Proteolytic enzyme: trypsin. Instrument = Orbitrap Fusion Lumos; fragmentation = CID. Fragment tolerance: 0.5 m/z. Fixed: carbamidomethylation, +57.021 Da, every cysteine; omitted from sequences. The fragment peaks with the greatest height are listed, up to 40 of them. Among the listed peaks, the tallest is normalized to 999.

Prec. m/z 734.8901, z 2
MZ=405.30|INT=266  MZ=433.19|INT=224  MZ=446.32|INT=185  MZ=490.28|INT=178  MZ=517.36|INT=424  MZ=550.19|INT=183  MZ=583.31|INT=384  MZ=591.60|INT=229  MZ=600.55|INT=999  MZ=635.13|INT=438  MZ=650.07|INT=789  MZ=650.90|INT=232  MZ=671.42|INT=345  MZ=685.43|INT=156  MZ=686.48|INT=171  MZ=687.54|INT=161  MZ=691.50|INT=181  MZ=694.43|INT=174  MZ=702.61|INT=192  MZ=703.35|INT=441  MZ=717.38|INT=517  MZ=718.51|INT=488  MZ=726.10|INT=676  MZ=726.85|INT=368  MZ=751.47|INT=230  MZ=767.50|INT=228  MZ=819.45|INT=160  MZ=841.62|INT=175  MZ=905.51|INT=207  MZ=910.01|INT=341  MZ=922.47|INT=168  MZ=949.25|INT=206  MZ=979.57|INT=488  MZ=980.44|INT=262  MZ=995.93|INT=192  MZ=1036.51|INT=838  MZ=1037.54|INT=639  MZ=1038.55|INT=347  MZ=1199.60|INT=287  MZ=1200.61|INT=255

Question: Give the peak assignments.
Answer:
- 446.32: y4
- 583.31: y5
- 591.60: y12²⁺
- 635.13: y13²⁺
- 685.43: b8-NH3
- 726.10: precursor-H2O²⁺
- 726.85: precursor-NH3²⁺
- 767.50: y7
- 1037.54: y10
- 1038.55: y10 isotope

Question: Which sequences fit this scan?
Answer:
1. TVSGSGNVAIHAVEK [99%]

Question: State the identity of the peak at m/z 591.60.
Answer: m/z 591.60: y12²⁺, the last 12 residues (GSGNVAIHAVEK), charge 2+.